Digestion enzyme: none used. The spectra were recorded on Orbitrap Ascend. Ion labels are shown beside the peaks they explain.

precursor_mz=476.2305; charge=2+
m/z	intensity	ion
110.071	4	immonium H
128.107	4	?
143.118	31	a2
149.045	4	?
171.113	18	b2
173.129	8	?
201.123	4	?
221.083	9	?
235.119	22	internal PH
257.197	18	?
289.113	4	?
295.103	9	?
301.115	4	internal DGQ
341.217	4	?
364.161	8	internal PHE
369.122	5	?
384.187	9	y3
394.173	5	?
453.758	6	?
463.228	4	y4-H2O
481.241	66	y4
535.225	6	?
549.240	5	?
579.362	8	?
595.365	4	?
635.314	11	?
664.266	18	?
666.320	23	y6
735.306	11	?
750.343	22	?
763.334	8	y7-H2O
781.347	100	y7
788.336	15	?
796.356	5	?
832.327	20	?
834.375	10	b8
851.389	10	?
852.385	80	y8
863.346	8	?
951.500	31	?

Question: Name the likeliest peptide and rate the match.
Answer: VADGQPHEV [almost certain, 99%]

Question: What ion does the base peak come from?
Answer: For m/z 781.347, the assignment is y7: the last 7 residues (DGQPHEV), charge 1+.

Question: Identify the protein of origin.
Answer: Chondroitin sulfate proteoglycan 4 (CSPG4, Q6UVK1), residues 279 to 287.

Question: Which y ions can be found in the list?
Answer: y3, y4, y6, y7 and y8.

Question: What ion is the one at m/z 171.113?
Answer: The identity of the m/z 171.113 peak is b2: the first 2 residues (VA), charge 1+.